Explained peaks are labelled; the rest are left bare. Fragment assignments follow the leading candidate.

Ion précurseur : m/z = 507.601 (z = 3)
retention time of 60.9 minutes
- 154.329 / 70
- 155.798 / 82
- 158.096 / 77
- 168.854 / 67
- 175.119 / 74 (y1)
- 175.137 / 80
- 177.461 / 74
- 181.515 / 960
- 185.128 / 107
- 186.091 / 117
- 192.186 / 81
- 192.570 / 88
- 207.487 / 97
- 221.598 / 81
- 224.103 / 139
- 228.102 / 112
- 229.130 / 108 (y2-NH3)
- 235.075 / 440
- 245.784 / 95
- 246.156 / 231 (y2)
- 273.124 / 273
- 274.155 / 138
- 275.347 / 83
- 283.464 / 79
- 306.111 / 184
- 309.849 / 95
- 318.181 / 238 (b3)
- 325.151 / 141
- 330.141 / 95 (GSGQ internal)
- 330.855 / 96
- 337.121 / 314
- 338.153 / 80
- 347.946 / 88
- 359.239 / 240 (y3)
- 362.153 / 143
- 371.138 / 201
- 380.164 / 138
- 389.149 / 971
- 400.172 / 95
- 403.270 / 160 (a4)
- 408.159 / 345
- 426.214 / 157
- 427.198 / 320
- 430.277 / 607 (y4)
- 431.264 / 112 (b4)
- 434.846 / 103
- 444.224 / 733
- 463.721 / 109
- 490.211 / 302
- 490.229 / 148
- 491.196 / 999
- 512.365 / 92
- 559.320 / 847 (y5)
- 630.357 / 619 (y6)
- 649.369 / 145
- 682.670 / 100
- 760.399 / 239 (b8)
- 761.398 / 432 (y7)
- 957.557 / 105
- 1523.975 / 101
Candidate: IGFLGSGQMAEALAR
P(correct): 99%
Other possibilities: none
Modifications: none
Calculated mass: 1519.7817 Da
Matched intensity: 29%
Backbone bonds with an ion: 9 of 14
Stretches of unproven order: I1-F3, G5-Q8

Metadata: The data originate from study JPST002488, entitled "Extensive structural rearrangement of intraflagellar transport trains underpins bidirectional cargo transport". The sample comes from Chlamydomonas reinhardtii. Conditions of this sample: strain: CC-4422 (dhc1b-3, mt+); genotype: dhc1b-3 temperature-sensitive dynein-2 heavy chain mutant; material: cilia; treatment: 34 °C for 10 hours, in situ DSSO cross-linking; medium: Tris-acetate-phosphate (TAP); extract: DSSO cross-linked peptides, size exclusion chromatography fraction; fraction: SEC C4. The protein sample was treated with trypsin for digestion. Run on Orbitrap Eclipse.